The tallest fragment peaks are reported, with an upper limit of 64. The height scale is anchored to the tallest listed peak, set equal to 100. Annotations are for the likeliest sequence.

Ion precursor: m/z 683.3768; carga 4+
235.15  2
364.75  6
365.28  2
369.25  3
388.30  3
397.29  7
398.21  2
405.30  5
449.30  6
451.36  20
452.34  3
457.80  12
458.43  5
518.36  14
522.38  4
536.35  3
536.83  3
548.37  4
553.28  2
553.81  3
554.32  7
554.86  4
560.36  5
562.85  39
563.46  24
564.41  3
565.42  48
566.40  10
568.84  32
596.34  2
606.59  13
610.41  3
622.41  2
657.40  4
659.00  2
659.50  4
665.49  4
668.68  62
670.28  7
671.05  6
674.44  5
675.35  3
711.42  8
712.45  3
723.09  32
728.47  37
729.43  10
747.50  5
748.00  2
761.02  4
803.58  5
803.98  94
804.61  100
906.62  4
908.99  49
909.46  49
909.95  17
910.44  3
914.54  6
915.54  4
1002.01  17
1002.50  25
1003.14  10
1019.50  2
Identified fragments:
- 451.36: y1 +K(tmtpro)
- 565.42: y2 +N
- 728.47: y3 +Y
- 914.54: y4 +W
- 457.80: y4^2+
- 562.85: y6^2+ +PL
- 747.50: b11^2+
- 803.98: b12^2+ +I
- 908.99: b14^2+ +PL
- 1002.50: b15^2+ +W
- 548.37: y2-17
- 711.42: y3-17
- 452.34: y1 isotope
- 566.40: y2 isotope
- 712.45: y3-17 isotope
- 729.43: y3 isotope
- 915.54: y4 isotope
Proposed sequence: (tmtpro)-AEESLRDSFPGIPLWYNK(tmtpro) (very high, 99%)
Mods: a TMTpro tag on the N-terminus and a TMTpro tag on K18; Monoisotopic mass: 2729.4674 Da; Mass error: +3.9 ppm; Explained intensity: 43%; Backbone bonds with an ion: 6 of 17; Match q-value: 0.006; Protein match: Dipeptide-binding ABC transporter, periplasmic substrate-binding component (KY5_5211, A0A291QEU3); Organism: Streptomyces formicae; Stretches of unproven order: A1-G11, P13-L14

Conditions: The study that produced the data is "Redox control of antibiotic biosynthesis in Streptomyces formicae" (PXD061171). The analysed material came from Streptomyces formicae. Proteolysis: trypsin. Instrument: Orbitrap Eclipse (fragmentation by CID). Fragment m/z values are accurate only to about 0.5.